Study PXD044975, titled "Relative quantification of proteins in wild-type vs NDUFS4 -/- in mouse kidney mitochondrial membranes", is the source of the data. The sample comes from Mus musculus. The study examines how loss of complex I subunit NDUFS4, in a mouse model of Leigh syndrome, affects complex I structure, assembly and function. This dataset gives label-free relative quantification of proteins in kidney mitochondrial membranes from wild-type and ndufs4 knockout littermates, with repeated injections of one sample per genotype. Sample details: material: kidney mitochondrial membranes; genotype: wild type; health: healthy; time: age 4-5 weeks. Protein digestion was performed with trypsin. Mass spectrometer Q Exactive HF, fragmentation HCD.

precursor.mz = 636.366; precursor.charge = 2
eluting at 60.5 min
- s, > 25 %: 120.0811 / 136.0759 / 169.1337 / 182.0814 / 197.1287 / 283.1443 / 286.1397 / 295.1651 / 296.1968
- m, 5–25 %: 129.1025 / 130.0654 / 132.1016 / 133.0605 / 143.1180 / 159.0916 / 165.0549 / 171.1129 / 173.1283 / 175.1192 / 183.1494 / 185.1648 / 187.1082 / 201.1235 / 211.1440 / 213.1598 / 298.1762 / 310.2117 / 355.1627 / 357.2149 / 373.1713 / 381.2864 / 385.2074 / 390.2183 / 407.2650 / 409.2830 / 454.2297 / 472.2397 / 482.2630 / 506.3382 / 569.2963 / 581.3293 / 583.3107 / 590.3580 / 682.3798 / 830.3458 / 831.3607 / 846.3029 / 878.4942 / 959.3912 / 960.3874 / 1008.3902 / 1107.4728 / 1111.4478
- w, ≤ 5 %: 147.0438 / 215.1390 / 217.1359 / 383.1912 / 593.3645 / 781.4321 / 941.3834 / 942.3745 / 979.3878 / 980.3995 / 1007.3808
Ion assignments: 182.0814 y1 +Y, 295.1651 y2 +L, 590.3580 y5 +PVV, 171.1129 b2 +VA, 286.1397 b3 +D, 385.2074 b4 +V, 472.2397 b5 +S, 569.2963 b6 +P, 682.3798 b7 +I, 878.4942 b9 +PV, 454.2297 b5-18, 143.1180 a2, 357.2149 a4, 296.1968 internal PVV, 298.1762 internal SPI, 310.2117 internal IPV, 373.1713 internal ADVS, 407.2650 internal PIPV, 409.2830 internal IPVV, 136.0759 imm Y
Proposed sequence: VADVSPIPVVLY (0.99)
PTMs: none | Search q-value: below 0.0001 | Protein: 4-hydroxy-2-oxoglutarate aldolase, mitochondrial (Hoga1, Q9DCU9) | Location: 151-162 | Protein's organism: Mus musculus | Neutral mass: 1270.717 Da | Peptide ends: one end was not made by the enzyme | Residues whose order the peaks leave open: V1-A2, P8-V9